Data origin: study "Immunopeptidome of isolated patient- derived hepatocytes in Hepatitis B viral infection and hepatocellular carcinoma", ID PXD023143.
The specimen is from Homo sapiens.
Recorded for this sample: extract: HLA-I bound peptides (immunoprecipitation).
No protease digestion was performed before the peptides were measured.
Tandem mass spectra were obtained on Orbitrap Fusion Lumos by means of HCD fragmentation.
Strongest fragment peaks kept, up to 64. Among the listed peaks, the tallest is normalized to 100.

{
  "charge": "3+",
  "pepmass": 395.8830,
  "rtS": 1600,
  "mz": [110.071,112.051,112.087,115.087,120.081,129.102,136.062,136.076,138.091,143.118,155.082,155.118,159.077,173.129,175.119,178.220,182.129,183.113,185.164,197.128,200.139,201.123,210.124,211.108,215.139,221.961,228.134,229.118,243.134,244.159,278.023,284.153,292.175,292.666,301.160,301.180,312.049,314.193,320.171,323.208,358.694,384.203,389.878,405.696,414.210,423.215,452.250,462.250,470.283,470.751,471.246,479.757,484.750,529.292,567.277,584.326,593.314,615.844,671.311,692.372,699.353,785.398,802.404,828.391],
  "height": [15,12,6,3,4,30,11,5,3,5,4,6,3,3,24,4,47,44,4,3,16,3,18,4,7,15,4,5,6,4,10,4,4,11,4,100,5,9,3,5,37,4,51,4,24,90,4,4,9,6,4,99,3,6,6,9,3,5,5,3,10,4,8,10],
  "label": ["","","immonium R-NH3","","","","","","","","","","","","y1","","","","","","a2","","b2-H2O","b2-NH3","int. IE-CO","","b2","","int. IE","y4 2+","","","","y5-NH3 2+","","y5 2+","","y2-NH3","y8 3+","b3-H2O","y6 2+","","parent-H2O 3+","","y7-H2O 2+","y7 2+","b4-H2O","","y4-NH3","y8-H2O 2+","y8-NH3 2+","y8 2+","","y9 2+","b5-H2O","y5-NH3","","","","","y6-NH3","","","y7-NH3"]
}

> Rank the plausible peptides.
QVIEDNGVRR
Chance of being right: 0.99
Lower-ranked matches: none close